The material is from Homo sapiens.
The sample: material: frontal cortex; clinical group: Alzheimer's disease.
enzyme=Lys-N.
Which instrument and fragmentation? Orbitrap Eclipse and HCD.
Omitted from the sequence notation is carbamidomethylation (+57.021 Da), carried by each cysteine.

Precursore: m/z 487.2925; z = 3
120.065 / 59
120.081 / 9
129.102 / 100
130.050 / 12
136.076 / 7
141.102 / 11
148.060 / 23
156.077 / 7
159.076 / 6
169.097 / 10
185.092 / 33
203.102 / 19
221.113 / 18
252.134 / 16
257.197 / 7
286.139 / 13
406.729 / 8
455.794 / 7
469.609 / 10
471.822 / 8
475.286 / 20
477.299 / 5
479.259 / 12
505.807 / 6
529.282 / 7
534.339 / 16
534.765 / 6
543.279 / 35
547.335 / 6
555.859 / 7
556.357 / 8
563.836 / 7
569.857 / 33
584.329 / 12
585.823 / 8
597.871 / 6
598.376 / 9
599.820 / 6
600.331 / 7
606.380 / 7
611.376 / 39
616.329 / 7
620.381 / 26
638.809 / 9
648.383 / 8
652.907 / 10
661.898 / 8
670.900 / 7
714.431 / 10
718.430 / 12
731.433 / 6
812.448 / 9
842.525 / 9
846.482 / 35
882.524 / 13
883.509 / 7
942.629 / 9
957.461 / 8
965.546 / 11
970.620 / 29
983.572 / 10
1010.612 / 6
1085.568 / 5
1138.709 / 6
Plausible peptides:
1) KKFSRPLLPATTT (99%)
Modified residues: none
Intensity explained: 45%
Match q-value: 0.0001
Measured neutral mass: 1458.856 Da
Ions assigned: 120.065 y1; 221.113 y2; 257.197 b2; 129.102 b2++; 970.620 b8; 534.339 b9++; 1138.709 b10; 569.857 b10++; 620.381 b11++; 670.900 b12++; 203.102 y2-H2O; 477.299 b8-NH3++; 611.376 b11-H2O++; 661.898 b12-H2O++; 942.629 a8; 141.102 internal PA-CO; 169.097 internal PA; 120.081 imm(F)